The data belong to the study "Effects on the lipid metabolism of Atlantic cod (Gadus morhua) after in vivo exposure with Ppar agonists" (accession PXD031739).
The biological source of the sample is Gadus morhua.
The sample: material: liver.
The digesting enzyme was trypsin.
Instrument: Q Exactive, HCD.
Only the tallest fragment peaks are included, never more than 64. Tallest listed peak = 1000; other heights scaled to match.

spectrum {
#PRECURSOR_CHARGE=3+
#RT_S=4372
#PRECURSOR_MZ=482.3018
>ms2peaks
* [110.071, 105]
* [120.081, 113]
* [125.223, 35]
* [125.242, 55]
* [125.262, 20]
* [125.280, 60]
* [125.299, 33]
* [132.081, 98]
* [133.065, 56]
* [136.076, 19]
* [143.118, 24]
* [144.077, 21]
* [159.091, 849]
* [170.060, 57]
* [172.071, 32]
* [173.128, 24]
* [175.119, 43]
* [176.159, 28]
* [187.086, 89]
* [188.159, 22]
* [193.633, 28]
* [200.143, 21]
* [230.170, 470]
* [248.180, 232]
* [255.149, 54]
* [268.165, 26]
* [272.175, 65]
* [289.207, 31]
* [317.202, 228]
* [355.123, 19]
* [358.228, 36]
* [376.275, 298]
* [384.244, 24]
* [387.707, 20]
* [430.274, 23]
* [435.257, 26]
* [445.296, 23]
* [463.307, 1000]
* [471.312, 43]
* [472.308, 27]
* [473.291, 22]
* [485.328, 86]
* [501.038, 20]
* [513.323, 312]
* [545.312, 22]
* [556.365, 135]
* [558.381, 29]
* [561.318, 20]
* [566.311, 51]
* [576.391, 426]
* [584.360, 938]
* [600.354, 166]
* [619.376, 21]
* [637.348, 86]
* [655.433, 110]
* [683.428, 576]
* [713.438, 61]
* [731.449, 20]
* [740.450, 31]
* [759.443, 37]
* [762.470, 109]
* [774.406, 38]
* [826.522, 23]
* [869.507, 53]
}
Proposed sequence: [+229.1629]-SPVAVWLSK[+229.1629] - 99%
Modified residues: a TMT 6/10/11-plex tag on the N-terminus and a TMT 6/10/11-plex tag on K9; Theoretical neutral mass: 1443.8855 Da; Precursor error: -1.4 ppm; Bond coverage: 7 of 8; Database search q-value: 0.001; Stretches of unproven order: P2-V3
Identified fragments: 159.091 is imm. W, 230.170 is tag ion, 268.165 is internal PVA, 289.207 is a_1, 317.202 is b_1, 376.275 is y_1, 445.296 is y_2-H2O, 463.307 is y_2, 485.328 is a_3, 513.323 is b_3, 556.365 is a_4, 558.381 is y_3-H2O, 576.391 is y_3, 584.360 is b_4, 655.433 is a_5, 683.428 is b_5, 762.470 is y_4, 869.507 is b_6